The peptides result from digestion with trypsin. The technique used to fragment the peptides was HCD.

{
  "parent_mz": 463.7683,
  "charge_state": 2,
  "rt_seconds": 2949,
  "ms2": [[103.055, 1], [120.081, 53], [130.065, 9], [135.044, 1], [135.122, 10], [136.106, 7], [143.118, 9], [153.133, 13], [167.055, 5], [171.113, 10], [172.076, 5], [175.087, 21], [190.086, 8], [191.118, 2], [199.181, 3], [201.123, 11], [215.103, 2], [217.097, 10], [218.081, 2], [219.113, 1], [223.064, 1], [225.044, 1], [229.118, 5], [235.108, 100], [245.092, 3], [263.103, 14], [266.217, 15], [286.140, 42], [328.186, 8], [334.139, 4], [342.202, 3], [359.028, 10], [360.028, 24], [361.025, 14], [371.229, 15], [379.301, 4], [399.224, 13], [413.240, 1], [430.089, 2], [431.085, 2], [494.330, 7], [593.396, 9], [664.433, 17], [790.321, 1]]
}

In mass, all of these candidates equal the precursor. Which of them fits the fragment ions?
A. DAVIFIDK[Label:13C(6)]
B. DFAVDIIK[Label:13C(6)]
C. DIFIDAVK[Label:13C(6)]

B; DFAVDIIK[Label:13C(6)]. Count of matched b and y ions: 3 for A, 8 for B and 2 for C.

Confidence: confident, 99%
Assigned peaks: 120.081 (immonium F); 135.122 (y1-H2O); 136.106 (y1-NH3); 143.118 (int. AV-CO); 153.133 (y1); 171.113 (int. AV); 191.118 (int. FA-CO); 201.123 (int. DI-CO); 215.103 (int. VD); 219.113 (int. FA); 229.118 (int. DI); 235.108 (a2); 245.092 (b2-H2O); 263.103 (b2); 266.217 (y2); 286.140 (int. AVD); 328.186 (int. VDI); 334.139 (b3); 342.202 (int. DII); 379.301 (y3); 399.224 (int. AVDI); 494.330 (y4); 593.396 (y5); 664.433 (y6)